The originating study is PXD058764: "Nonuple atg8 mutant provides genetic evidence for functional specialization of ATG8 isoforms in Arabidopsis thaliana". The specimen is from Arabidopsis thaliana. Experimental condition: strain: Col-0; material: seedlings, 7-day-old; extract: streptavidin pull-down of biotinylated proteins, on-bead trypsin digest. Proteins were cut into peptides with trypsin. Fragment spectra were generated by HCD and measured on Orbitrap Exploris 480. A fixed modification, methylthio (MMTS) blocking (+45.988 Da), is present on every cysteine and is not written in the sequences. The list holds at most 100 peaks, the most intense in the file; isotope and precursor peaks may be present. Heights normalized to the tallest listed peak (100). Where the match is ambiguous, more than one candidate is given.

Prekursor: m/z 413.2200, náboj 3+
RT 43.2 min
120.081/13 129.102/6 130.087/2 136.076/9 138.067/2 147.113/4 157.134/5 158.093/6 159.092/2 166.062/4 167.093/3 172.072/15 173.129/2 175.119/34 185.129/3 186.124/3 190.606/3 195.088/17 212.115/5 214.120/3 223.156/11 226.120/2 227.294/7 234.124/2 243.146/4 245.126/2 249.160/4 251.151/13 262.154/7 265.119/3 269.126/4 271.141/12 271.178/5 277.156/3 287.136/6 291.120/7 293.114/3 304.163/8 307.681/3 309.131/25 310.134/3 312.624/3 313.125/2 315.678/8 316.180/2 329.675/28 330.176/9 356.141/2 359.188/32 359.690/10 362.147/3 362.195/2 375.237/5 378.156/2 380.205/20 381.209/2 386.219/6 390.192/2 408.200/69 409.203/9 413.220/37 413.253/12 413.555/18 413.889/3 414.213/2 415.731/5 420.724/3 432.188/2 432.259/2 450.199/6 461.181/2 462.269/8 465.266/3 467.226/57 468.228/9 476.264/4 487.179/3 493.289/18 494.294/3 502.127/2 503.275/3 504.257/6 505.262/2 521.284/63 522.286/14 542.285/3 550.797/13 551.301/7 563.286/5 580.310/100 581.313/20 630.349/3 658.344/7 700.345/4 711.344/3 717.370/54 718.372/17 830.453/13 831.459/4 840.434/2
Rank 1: HGNVLHLYER (0.99)
Elemental formula: C55H84N18O15
Calculated mass: 1236.6364 Da
Error: +1.5 ppm
Backbone bonds with an ion: 9 of 9
Neutral mass: 1236.638 Da
Stretches of unproven order: none
Peak annotations:
m/z 580.310: y(4)
m/z 408.200: b(4)
m/z 521.284: b(5)
m/z 467.226: y(3)
m/z 717.370: y(5)
m/z 413.220: parent+++
m/z 175.119: y(1)
m/z 359.188: y(5)++
m/z 329.675: b(6)++
m/z 309.131: b(3)
m/z 581.313: y(4) iso1
m/z 380.205: a(4)
m/z 493.289: a(5)
m/z 413.555: parent+++ iso1
m/z 718.372: y(5) iso1
m/z 195.088: b(2)
m/z 172.072: int(GN)
m/z 522.286: b(5) iso1
m/z 550.797: y(9)++
m/z 251.151: int(LH)
m/z 830.453: y(6)
m/z 271.141: int(GNV)
m/z 223.156: int(LH-CO)
m/z 359.690: y(5)++ iso1
m/z 409.203: b(4) iso1
m/z 136.076: immonium Y
m/z 468.228: y(3) iso1
m/z 330.176: b(6)++ iso1
m/z 304.163: y(2)
m/z 291.120: b(3)-H2O
m/z 658.344: b(6)
m/z 551.301: y(9)++ iso1
m/z 287.136: y(2)-NH3
m/z 386.219: b(7)++
m/z 504.257: b(5)-NH3
m/z 158.093: y(1)-NH3
m/z 450.199: y(3)-NH3
m/z 563.286: y(4)-NH3
m/z 415.731: y(6)++
m/z 831.459: y(6) iso1
m/z 249.160: int(LY-CO)
m/z 700.345: y(5)-NH3
m/z 277.156: int(LY)
m/z 630.349: a(6)
m/z 413.889: parent+++ iso2
m/z 542.285: y(9)-NH3++
m/z 293.114: int(YE)
m/z 494.294: a(5) iso1
m/z 167.093: a(2)
m/z 310.134: b(3) iso1
m/z 465.266: y(7)++
m/z 265.119: int(YE-CO)
m/z 186.124: int(NV-CO)
m/z 214.120: int(NV)
m/z 503.275: b(5)-H2O
m/z 414.213: int(HLY)
m/z 505.262: b(5)-NH3 iso1
m/z 381.209: a(4) iso1
m/z 390.192: b(4)-H2O